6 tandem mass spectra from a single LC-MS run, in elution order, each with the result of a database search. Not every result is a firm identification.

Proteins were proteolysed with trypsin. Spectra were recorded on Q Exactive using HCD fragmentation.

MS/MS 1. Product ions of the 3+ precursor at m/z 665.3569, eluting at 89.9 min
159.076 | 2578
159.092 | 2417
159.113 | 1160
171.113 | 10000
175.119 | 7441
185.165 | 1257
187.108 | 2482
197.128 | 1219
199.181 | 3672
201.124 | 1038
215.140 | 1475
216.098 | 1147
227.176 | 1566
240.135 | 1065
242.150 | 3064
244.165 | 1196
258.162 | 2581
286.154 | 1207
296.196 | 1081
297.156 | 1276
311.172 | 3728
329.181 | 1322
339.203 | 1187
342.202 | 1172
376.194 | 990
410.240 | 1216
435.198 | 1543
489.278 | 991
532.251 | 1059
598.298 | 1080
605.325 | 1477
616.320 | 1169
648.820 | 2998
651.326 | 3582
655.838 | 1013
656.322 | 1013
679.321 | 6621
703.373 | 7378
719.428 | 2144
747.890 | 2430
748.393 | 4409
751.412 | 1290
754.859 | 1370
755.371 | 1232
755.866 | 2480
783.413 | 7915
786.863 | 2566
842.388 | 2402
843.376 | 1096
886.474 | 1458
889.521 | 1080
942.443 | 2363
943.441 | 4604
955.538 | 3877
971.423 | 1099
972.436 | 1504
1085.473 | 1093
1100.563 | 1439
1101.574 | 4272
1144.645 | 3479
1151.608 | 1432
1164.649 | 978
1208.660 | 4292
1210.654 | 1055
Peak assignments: 175.119 is y1 | 598.298 is y4 | 783.413 is y6 | 1151.608 is y10 | 1208.660 is y11 | 747.890 is y14²⁺ | 171.113 is b2 | 242.150 is b3 | 329.181 is b4 | 1210.654 is b14 | 889.521 is y8-CH4SO | 1144.645 is y11-CH4SO | 311.172 is b4-H2O | 410.240 is b5-H2O | 216.098 is internal GAS | 748.393 is y14²⁺ 13C
Best match: LGASVASAQGPTGLGKYLM[Oxidation]R with an M+1 precursor (90%)
Order not shown by the fragments: L1-G2, V5-A6, S7-Q9, P11-L14, G15-K16, Y17-M19

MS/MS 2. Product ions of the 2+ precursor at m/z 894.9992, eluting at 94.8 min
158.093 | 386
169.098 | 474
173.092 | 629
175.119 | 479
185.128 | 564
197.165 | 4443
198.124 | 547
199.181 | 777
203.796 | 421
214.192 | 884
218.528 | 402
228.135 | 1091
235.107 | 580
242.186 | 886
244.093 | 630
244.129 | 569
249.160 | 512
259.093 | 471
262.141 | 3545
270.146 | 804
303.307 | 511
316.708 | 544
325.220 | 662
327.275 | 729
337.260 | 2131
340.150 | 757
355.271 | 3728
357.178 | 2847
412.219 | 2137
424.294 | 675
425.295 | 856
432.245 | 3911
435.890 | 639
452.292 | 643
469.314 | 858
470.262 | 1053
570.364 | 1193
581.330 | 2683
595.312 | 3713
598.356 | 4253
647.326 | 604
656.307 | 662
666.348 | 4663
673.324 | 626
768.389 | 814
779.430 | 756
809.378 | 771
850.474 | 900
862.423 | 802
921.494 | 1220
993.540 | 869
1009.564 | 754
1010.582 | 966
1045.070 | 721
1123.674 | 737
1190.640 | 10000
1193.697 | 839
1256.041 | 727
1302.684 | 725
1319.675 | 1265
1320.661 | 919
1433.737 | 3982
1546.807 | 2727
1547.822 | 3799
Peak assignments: 262.141 is y2 | 432.245 is y4 | 595.312 is y5 | 666.348 is y6 | 779.430 is y7 | 850.474 is y8 | 921.494 is y9 | 1190.640 is y12 | 1319.675 is y13 | 1433.737 is y14 | 1546.807 is y15 | 242.186 is b2 | 355.271 is b3 | 469.314 is b4 | 598.356 is b5 | 1009.564 is b10 | 1193.697 is b12 | 244.129 is y2-H2O | 337.260 is b3-H2O | 452.292 is b4-NH3 | 581.330 is b5-NH3 | 214.192 is a2 | 327.275 is a3 | 570.364 is a5 | 173.092 is internal TA | 185.128 is internal AI | 228.135 is internal IN | 235.107 is internal AY | 244.093 is internal NE | 270.146 is internal PTA | 357.178 is internal INE | 412.219 is internal PTAAA | 470.262 is internal IINE | 1547.822 is y15 13C
Best match: KIINEPTAAAIAYGLDK with an M+1 precursor (99%)
Order not shown by the fragments: K1-I2, P6-A8, G14-L15, D16-K17

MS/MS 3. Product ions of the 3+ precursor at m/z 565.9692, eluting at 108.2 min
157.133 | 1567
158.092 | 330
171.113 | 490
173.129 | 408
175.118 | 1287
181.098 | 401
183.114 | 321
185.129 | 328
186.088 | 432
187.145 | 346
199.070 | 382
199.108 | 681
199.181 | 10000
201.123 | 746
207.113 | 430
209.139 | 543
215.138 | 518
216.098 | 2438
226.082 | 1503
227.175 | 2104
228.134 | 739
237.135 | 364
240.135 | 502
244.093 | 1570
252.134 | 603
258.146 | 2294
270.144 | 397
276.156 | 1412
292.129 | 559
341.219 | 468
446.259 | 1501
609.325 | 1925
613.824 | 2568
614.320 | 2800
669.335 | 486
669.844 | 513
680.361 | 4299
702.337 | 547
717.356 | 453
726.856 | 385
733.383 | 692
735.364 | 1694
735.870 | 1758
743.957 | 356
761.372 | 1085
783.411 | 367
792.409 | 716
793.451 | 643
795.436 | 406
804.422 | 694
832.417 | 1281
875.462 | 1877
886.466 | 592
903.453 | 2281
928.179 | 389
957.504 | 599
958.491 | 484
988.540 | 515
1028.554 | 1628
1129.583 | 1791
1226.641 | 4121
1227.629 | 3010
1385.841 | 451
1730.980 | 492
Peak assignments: none
Best match: unassigned

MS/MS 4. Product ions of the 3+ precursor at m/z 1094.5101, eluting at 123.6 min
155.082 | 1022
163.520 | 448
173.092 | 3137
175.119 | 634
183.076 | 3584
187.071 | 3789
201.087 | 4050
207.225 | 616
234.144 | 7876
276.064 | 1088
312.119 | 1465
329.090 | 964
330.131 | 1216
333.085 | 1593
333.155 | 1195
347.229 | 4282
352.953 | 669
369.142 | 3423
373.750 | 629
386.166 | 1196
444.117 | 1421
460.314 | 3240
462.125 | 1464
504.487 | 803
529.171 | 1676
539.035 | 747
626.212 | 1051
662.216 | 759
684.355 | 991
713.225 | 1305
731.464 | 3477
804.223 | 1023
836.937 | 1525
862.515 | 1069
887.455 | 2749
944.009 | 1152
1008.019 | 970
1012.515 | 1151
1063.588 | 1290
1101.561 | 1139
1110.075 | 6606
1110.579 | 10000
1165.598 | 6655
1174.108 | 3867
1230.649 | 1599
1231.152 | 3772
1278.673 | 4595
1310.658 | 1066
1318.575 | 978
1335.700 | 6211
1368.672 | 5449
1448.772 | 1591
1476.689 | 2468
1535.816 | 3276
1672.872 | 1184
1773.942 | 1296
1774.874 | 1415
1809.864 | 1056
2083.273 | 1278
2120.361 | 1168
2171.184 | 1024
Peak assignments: 234.144 is y2 | 347.229 is y3 | 460.314 is y4 | 731.464 is y7 | 862.515 is y8 | 1476.689 is y29²⁺ | 201.087 is b2 | 330.131 is b3 | 183.076 is b2-H2O | 312.119 is b3-H2O | 173.092 is a2 | 333.155 is internal QGF
Best match: EAESC[Carbamidomethyl]DC[Carbamidomethyl]LQGFQISHSLGGGTGAGMGTLLISK (60%)

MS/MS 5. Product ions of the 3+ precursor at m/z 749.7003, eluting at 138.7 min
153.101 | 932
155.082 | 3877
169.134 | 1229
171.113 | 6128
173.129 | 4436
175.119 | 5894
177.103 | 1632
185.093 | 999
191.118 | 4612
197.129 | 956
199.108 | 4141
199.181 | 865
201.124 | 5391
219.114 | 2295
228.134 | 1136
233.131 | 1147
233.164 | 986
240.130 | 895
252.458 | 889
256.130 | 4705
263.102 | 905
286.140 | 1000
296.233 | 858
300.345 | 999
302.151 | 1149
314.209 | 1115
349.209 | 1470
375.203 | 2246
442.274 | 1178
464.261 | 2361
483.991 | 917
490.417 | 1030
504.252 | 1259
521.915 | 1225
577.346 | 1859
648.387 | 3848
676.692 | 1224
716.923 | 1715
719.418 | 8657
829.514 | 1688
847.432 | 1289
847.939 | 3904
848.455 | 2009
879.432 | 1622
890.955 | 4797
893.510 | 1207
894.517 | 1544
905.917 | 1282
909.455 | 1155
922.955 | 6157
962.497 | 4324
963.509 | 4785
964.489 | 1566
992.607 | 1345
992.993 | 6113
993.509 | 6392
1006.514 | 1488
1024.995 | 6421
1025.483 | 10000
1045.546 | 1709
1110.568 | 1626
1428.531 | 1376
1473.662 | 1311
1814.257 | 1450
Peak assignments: none
Best match: unknown

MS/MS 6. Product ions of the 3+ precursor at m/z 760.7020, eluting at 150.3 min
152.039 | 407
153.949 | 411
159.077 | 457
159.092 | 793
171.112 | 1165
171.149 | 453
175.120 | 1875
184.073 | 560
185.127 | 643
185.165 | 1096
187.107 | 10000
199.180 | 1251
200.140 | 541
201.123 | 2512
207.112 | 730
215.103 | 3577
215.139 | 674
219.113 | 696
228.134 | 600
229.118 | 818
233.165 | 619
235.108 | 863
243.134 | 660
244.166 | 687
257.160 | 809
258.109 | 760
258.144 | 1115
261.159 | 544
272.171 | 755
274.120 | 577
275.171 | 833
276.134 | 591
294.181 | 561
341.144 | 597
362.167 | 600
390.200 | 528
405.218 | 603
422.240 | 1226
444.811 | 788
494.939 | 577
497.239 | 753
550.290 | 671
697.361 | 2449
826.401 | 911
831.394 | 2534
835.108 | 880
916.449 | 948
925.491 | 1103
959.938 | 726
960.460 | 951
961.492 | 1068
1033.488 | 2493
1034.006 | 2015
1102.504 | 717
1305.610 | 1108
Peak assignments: 275.171 is y2 | 422.240 is y3 | 550.290 is y5 | 697.361 is y6 | 826.401 is y7 | 925.491 is y8 | 1305.610 is y11 | 831.394 is y15²⁺ | 916.449 is y17²⁺ | 1033.488 is y19²⁺ | 215.103 is b2 | 362.167 is b3 | 257.160 is y2-H2O | 258.144 is y2-NH3 | 405.218 is y3-NH3 | 187.107 is a2 | 171.112 is internal GI | 200.140 is internal QV-CO | 201.123 is internal VT | 207.112 is internal FS-CO | 219.113 is internal AF | 228.134 is internal QV | 229.118 is internal EV | 235.108 is internal FS | 258.109 is internal GAE | 276.134 is internal FQ
Best match: DVFSGIGAEVTEQVEFGAFQK + a sodium ion in place of a proton (+21.982 Da) (site open) (90%)